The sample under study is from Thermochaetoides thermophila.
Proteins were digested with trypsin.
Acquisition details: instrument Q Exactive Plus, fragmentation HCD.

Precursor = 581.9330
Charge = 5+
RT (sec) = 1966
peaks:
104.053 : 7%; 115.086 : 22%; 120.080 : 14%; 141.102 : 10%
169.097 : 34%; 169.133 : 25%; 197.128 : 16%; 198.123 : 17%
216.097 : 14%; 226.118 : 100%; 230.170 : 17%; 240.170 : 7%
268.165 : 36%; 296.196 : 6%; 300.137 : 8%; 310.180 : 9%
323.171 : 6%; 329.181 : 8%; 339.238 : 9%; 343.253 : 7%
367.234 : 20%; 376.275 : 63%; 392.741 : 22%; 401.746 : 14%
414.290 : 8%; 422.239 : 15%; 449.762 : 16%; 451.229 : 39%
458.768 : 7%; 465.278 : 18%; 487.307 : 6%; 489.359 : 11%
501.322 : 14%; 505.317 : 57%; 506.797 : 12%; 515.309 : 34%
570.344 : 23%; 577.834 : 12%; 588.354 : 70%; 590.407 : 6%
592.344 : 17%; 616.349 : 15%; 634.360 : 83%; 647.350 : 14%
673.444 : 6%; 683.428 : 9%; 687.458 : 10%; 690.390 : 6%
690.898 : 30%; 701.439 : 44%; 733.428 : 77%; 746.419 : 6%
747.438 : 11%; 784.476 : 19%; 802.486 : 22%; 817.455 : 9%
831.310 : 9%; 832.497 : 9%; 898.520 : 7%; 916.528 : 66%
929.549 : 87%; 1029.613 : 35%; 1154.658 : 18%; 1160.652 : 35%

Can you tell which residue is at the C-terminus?
The residue is lysine (K).

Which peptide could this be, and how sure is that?
1) [+229.1629]-IASSITNLMPAVVPQPQPVVEEK[+229.1629] (99%)

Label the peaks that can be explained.
* 104.053 = M immonium
* 141.102 = int PA-CO
* 169.097 = int PA
* 169.133 = int VP-CO
* 197.128 = int VP
* 198.123 = int PQ-CO
* 216.097 = int TN
* 226.118 = int PQ
* 230.170 = whole tag
* 268.165 = int PAV
* 296.196 = int VVP
* 300.137 = int MPA
* 323.171 = int PQP
* 329.181 = int ITN
* 343.253 = b1
* 367.234 = int PAVV
* 376.275 = y1
* 414.290 = b2
* 422.239 = int VPQP
* 451.229 = int PQPQ
* 465.278 = y6++
* 487.307 = y2-H2O
* 501.322 = b3
* 505.317 = y2
* 570.344 = b4-H2O
* 577.834 = y8++
* 588.354 = b4
* 592.344 = int PAVVPQ
* 616.349 = y3-H2O
* 634.360 = y3
* 647.350 = int PQPQPV
* 673.444 = a5
* 683.428 = b5-H2O
* 690.390 = y10++
* 701.439 = b5
* 733.428 = y4
* 784.476 = b6-H2O
* 802.486 = b6
* 832.497 = y5
* 898.520 = b7-H2O
* 916.528 = b7
* 929.549 = y6
* 1029.613 = b8
* 1154.658 = y8
* 1160.652 = b9